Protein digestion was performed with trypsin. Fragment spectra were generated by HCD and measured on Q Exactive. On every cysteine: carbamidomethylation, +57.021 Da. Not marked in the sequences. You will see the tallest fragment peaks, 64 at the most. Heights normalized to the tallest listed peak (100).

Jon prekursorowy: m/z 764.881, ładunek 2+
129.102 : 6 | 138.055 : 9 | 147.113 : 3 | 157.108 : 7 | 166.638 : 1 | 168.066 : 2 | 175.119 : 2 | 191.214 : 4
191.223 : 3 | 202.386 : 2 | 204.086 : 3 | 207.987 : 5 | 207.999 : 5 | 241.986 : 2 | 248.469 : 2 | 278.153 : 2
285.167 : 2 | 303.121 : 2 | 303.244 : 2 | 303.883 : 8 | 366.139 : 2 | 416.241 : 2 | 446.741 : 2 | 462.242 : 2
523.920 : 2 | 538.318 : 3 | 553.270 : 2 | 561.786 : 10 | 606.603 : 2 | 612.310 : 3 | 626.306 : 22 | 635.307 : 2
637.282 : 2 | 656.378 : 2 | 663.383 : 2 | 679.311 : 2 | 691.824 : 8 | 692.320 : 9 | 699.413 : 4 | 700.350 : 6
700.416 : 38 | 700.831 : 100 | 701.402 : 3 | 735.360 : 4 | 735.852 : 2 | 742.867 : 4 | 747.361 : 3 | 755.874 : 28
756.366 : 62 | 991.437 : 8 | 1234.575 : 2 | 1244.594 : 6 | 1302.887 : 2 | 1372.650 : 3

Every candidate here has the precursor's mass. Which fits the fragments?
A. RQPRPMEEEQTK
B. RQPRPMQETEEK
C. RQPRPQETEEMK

C, sequence RQPRPQETEEMK.

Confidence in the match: very strong
Peaks accounted for: 147.11 = y_1, 278.15 = y_2, 637.28 = y_5, 991.44 = y_8, 1244.59 = y_10, 1372.65 = y_11, 285.17 = b_2, 538.32 = b_4, 446.74 = b_7 2+, 561.79 = b_9 2+, 626.31 = b_10 2+, 691.82 = b_11 2+, 129.10 = y_1-H2O, 553.27 = b_9-NH3 2+, 1234.58 = b_10-NH3, 755.87 = prec-H2O 2+, 756.37 = prec-NH3 2+, 692.32 = b_11 2+ M+1